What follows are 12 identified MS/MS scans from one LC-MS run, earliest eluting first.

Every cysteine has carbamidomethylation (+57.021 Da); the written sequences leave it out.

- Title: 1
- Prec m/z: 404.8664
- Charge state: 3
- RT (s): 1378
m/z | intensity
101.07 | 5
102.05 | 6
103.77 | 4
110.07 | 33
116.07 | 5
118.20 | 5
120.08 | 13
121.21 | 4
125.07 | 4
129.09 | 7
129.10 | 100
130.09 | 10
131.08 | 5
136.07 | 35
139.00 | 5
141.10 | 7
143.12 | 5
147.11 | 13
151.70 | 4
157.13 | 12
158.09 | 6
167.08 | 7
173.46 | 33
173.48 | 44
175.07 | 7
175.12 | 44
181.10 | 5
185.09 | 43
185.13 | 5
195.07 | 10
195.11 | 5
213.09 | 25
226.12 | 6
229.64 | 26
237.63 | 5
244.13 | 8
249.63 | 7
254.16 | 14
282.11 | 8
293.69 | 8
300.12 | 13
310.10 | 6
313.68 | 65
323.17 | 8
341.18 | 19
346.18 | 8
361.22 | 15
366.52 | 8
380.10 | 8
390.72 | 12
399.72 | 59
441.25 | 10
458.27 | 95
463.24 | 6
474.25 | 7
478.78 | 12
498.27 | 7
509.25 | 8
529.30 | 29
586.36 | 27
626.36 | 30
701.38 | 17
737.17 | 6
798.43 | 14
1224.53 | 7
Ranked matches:
* DPSDPDKPSVR [confident, 99%]
Matched intensity: 42%
Marked peaks: 458.27 is y4, 399.72 is y7++, 175.12 is y1, 185.09 is a2, 586.36 is y5, 229.64 is y4++, 213.09 is b2, 341.18 is int. PDK, 701.38 is y6, 361.22 is y3, 798.43 is y7, 300.12 is b3, 390.72 is y7-H2O++, 441.25 is y4-NH3, 195.07 is b2-H2O, 282.11 is b3-H2O, 366.52 is y10+++, 293.69 is y5++, 158.09 is y1-NH3

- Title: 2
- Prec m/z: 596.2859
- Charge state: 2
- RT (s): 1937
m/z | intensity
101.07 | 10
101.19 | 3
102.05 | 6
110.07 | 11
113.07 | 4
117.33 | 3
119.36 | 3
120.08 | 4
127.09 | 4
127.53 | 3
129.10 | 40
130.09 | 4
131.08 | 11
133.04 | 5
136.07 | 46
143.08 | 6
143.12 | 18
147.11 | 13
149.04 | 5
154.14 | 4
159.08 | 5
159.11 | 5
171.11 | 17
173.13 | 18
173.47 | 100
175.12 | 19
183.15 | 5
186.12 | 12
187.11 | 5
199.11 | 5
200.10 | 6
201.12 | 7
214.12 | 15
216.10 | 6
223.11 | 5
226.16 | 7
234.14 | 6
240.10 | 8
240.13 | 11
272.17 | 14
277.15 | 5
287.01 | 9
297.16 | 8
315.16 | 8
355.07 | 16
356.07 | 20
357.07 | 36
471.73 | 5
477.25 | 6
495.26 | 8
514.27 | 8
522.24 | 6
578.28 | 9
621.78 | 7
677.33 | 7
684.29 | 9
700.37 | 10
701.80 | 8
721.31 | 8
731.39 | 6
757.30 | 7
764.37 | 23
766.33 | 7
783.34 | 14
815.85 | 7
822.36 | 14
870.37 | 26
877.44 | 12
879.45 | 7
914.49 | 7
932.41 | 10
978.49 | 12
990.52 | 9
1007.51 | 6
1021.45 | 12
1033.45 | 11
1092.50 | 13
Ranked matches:
* VAAQTDEGWSK [fairly confident, 90%]
Matched intensity: 20%
Marked peaks: 129.10 is y1-H2O, 143.12 is a2, 171.11 is b2, 822.36 is y7, 1092.50 is y10, 147.11 is y1, 1021.45 is y9, 101.07 is immonium Q, 932.41 is y8-H2O, 721.31 is y6, 477.25 is y4, 234.14 is y2, 102.05 is immonium E, 130.09 is y1-NH3

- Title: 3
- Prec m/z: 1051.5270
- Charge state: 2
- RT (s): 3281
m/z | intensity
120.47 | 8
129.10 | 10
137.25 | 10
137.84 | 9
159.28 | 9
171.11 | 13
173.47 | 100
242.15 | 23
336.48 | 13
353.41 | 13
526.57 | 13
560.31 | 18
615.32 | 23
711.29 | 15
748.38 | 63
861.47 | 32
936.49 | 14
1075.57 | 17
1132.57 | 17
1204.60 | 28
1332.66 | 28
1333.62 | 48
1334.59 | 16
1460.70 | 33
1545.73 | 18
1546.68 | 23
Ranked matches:
* AVAAGNSAQQEDVISTANLSR [fairly confident, 90%]
Matched intensity: 41%
Marked peaks: 748.38 is y7, 1460.70 is y13, 861.47 is y8, 1204.60 is y11, 1332.66 is y12, 242.15 is b3, 560.31 is y5, 1075.57 is y10, 171.11 is b2

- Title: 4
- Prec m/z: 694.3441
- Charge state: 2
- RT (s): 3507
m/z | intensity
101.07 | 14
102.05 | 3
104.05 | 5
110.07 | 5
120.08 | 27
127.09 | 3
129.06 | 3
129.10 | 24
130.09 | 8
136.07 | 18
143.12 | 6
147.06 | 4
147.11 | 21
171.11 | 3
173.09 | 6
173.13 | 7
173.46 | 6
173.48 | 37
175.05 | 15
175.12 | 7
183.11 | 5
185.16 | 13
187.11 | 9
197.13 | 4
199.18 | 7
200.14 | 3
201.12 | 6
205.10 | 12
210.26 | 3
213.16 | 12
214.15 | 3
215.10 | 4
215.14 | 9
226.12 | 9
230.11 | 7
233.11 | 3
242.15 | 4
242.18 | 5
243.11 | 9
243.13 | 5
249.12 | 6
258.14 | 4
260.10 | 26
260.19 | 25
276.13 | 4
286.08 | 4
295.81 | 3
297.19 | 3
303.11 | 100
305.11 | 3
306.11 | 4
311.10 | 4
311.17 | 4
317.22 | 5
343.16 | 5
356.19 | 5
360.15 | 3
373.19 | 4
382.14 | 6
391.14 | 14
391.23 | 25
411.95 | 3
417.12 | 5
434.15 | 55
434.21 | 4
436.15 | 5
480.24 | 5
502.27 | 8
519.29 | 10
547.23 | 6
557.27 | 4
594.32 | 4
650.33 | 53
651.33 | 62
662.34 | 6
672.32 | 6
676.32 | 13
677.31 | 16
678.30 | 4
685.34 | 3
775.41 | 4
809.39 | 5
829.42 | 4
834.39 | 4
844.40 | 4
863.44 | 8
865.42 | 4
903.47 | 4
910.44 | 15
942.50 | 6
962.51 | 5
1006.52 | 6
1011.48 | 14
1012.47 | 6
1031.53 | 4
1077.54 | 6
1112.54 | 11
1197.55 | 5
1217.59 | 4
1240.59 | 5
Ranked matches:
* FGATTTSEFEGLK [confident, 99%]
Matched intensity: 19%
Marked peaks: 120.08 is immonium F, 260.19 is y2, 129.10 is y1-H2O, 147.11 is y1, 910.44 is y8, 1011.48 is y9, 205.10 is b2, 1112.54 is y10, 130.09 is y1-NH3, 317.22 is y3, 809.39 is y7, 242.18 is y2-H2O, 1240.59 is y12, 276.13 is b3, 685.34 is prec-H2O++, 102.05 is immonium E

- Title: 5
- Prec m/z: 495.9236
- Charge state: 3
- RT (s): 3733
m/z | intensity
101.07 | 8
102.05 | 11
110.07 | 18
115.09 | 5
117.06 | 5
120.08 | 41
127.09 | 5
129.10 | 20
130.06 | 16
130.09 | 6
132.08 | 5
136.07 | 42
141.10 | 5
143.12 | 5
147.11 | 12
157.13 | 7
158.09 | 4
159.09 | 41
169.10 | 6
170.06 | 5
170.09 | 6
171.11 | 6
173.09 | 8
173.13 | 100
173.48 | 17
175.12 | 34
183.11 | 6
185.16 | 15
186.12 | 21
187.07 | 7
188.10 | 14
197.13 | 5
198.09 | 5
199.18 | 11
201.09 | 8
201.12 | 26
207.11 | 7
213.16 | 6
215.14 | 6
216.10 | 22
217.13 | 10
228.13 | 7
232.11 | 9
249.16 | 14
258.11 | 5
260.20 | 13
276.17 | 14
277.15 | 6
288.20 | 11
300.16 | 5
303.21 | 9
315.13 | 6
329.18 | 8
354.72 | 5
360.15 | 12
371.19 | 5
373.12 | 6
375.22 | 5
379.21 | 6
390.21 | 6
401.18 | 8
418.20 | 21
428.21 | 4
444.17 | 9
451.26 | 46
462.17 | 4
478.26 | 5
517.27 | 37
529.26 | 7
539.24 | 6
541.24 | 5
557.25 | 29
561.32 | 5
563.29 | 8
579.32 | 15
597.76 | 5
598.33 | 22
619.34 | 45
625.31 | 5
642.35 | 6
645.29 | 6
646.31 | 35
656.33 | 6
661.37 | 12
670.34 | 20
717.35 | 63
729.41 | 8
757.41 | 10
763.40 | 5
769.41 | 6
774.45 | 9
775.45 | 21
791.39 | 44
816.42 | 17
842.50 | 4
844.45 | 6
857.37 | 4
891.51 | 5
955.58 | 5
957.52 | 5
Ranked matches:
* IGEQEIVAEVQDR [confident, 99%]
Matched intensity: 26%
Marked peaks: 717.35 is y6, 517.27 is y4, 646.31 is y5, 175.12 is y1, 557.25 is b5, 418.20 is y3, 670.34 is b6, 816.42 is y7, 102.05 is immonium E, 444.17 is int. GEQE, 101.07 is immonium Q, 401.18 is y3-NH3, 529.26 is a5, 769.41 is b7, 539.24 is b5-H2O, 642.35 is a6, 171.11 is b2, 143.12 is a2, 300.16 is b3, 371.19 is int. QEI, 428.21 is b4, 158.09 is y1-NH3

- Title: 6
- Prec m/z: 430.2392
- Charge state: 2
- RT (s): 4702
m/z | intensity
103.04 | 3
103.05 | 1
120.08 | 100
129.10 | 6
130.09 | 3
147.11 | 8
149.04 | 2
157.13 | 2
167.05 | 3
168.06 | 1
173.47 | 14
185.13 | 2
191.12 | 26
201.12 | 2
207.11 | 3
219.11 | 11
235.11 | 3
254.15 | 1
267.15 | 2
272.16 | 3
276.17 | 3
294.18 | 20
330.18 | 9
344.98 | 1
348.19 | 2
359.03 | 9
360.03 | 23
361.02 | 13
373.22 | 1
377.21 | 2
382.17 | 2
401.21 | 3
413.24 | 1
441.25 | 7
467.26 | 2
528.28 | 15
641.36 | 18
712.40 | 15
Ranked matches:
* FALSFFK [confident, 99%]
Matched intensity: 74%
Marked peaks: 120.08 is immonium F, 191.12 is a2, 294.18 is y2, 641.36 is y5, 528.28 is y4, 712.40 is y6, 219.11 is b2, 147.11 is y1, 441.25 is y3, 129.10 is y1-H2O, 235.11 is int. SF, 207.11 is int. SF-CO, 130.09 is y1-NH3, 276.17 is y2-H2O, 272.16 is int. ALS, 401.21 is b4-H2O, 185.13 is int. AL, 157.13 is int. AL-CO, 382.17 is int. SFF, 348.19 is y6-NH3++, 201.12 is int. LS, 254.15 is int. ALS-H2O

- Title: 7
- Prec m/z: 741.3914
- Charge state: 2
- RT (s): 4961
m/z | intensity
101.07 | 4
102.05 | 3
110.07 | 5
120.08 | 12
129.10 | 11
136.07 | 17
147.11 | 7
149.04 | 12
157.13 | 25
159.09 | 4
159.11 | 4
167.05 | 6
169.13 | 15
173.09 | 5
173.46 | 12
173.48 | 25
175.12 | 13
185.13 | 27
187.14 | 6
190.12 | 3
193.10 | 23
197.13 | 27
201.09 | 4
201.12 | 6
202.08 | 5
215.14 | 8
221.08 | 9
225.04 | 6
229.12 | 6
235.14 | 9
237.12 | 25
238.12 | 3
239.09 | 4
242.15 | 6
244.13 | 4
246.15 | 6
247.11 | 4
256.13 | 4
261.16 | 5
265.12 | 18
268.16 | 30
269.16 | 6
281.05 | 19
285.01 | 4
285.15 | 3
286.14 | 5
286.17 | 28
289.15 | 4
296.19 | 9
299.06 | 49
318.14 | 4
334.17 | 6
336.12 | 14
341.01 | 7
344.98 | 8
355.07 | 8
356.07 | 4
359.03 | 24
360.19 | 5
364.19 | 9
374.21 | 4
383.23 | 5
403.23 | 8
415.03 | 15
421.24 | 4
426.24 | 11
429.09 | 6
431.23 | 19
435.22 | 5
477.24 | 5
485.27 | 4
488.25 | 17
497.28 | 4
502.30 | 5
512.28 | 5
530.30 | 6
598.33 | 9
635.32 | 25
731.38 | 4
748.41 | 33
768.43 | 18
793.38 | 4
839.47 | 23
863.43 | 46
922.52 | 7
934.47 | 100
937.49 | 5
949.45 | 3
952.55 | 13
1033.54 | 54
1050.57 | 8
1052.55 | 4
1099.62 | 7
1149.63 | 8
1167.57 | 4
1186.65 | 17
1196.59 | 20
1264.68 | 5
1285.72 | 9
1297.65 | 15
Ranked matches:
* ALTYVADLFNQAR [confident, 99%]
Matched intensity: 53%
Marked peaks: 934.47 is y8, 1033.54 is y9, 863.43 is y7, 748.41 is y6, 268.16 is b3-H2O, 286.17 is b3, 185.13 is b2, 197.13 is int. LT-H2O, 635.32 is y5, 237.12 is int. TY-CO, 157.13 is a2, 1196.59 is y10, 431.23 is b4-H2O, 265.12 is int. TY, 136.07 is immonium Y, 488.25 is y4, 1297.65 is y11, 175.12 is y1, 120.08 is immonium F, 364.19 is int. TYV, 215.14 is int. LT, 530.30 is b5-H2O, 246.15 is y2, 229.12 is int. DL, 334.17 is int. YVA, 201.12 is int. DL-CO, 187.14 is int. LT-CO, 435.22 is int. TYVA, 261.16 is int. LF, 286.14 is int. VAD, 374.21 is y3, 731.38 is y6-NH3, 247.11 is int. TY-H2O, 101.07 is immonium Q

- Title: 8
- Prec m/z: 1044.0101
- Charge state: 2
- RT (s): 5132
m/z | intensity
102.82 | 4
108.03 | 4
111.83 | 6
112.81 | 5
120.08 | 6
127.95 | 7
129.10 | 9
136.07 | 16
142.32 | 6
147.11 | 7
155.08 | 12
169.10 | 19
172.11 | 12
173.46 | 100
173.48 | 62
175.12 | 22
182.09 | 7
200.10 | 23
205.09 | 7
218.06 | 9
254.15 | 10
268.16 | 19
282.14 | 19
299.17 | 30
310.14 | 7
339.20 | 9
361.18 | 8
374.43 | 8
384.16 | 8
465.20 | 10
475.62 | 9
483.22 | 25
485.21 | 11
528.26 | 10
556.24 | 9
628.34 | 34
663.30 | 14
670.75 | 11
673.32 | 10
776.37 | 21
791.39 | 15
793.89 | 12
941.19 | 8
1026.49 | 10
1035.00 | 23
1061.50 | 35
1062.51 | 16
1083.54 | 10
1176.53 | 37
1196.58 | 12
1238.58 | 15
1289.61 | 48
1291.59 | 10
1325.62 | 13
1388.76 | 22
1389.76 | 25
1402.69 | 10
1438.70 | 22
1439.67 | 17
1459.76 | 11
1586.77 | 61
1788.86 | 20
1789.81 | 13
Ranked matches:
* QAVSDPSILDGLDLTEEER [confident, 99%]
Matched intensity: 40%
Marked peaks: 1586.77 is y14, 1289.61 is y11, 1176.53 is y10, 1061.50 is y9, 299.17 is b3, 483.22 is b5-H2O, 1035.00 is prec-H2O++, 200.10 is b2, 175.12 is y1, 776.37 is y6, 1788.86 is y16, 282.14 is b3-NH3, 663.30 is y5, 793.89 is y14++, 172.11 is a2, 1402.69 is y12, 1026.49 is b10, 1083.54 is b11, 182.09 is b2-H2O

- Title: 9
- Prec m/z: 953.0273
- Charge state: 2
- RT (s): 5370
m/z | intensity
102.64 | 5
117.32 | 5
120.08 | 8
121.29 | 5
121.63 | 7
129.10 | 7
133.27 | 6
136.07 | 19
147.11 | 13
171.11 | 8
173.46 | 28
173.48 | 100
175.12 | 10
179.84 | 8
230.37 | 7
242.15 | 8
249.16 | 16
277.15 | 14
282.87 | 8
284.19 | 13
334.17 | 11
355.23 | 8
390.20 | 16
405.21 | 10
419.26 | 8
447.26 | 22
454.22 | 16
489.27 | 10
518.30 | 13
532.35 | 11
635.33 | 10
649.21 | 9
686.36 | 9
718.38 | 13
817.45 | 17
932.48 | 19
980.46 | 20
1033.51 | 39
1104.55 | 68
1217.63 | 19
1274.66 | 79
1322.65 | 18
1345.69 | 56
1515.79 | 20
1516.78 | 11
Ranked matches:
* LYIGLAGLATDVQTVSQR [confident, 99%]
Matched intensity: 59%
Marked peaks: 1274.66 is y12, 1104.55 is y10, 1345.69 is y13, 1033.51 is y9, 447.26 is b4, 1515.79 is y15, 1217.63 is y11, 136.07 is immonium Y, 932.48 is y8, 817.45 is y7, 390.20 is y3, 249.16 is a2, 277.15 is b2, 718.38 is y6, 284.19 is int. IGL, 334.17 is int. YIG, 175.12 is y1, 489.27 is y4, 355.23 is int. IGLA, 242.15 is int. GLA, 419.26 is a4

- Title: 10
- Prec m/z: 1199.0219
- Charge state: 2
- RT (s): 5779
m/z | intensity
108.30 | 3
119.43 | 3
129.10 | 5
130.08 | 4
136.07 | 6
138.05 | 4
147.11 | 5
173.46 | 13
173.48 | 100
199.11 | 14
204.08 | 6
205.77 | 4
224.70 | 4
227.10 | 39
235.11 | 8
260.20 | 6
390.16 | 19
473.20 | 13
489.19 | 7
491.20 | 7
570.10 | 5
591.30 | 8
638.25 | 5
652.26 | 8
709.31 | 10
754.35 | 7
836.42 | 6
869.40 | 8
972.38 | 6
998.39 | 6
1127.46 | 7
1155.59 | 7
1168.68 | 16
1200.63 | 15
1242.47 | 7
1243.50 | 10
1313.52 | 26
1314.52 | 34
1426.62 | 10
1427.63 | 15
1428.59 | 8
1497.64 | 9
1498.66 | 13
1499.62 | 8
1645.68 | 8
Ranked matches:
* DFPEYTFAIADEEDYSDELK [confident, 99%]
Matched intensity: 39%
Marked peaks: 1314.52 is y11 13C, 1313.52 is y11, 390.16 is int. PEY, 1427.63 is y12 13C, 709.31 is int. PEYTFA, 1426.62 is y12, 1497.64 is y13, 591.30 is y5, 869.40 is y7, 652.26 is b5, 235.11 is a2, 1127.46 is y9, 754.35 is y6, 1242.47 is y10, 489.19 is b4, 136.07 is immonium Y, 260.20 is y2, 129.10 is y1-H2O, 147.11 is y1, 130.08 is y1-NH3

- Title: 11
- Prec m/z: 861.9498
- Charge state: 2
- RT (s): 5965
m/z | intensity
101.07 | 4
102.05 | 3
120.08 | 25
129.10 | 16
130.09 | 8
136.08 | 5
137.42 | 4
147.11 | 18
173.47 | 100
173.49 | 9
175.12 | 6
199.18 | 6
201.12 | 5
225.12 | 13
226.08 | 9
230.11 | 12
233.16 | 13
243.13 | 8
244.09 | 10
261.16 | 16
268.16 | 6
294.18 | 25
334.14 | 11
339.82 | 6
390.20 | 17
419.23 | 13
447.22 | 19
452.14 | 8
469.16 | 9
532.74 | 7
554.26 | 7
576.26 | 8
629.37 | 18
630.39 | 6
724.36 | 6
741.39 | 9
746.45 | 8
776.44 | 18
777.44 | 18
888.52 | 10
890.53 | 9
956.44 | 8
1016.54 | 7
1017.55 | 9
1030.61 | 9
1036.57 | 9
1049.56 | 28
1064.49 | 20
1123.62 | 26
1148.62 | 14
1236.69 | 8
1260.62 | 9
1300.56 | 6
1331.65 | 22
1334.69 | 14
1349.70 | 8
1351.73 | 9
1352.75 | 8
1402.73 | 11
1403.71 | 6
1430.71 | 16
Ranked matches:
* ENQDISFIFPLPFR [confident, 99%]
Matched intensity: 22%
Marked peaks: 1123.62 is y9, 120.08 is immonium F, 776.44 is y6, 629.37 is y5, 1334.69 is y11-NH3, 419.23 is y3, 244.09 is b2, 226.08 is b2-H2O, 1351.73 is y11, 469.16 is b4-H2O, 1236.69 is y10, 175.12 is y1, 101.07 is immonium Q, 102.05 is a1

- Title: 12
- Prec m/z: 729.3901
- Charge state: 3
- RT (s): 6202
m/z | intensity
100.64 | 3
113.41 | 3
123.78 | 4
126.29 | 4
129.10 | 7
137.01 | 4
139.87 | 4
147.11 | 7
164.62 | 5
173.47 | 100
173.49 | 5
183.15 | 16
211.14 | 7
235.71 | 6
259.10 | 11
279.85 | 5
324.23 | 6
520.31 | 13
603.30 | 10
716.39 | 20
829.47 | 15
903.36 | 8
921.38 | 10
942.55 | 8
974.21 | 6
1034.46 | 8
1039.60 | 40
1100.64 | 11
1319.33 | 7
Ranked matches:
* SGTTWMQEILPLLLNGGDLK [fairly confident, 90%]
Matched intensity: 41%
Marked peaks: 1039.60 is y10, 716.39 is y7, 829.47 is y8, 520.31 is y10++, 603.30 is y6, 921.38 is b8, 1034.46 is b9, 942.55 is y9, 903.36 is b8-H2O, 147.11 is y1, 129.10 is y1-H2O

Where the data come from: The biological material was derived from Labeo rohita. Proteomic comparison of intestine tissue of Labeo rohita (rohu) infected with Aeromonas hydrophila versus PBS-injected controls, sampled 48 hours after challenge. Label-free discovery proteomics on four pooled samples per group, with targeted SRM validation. Recorded for this sample: material: intestine tissue; treatment: vehicle (PBS injection); time: 48 hours post infection. Digestion protease: trypsin. The measurements used Orbitrap Fusion as the mass spectrometer and HCD for fragmentation.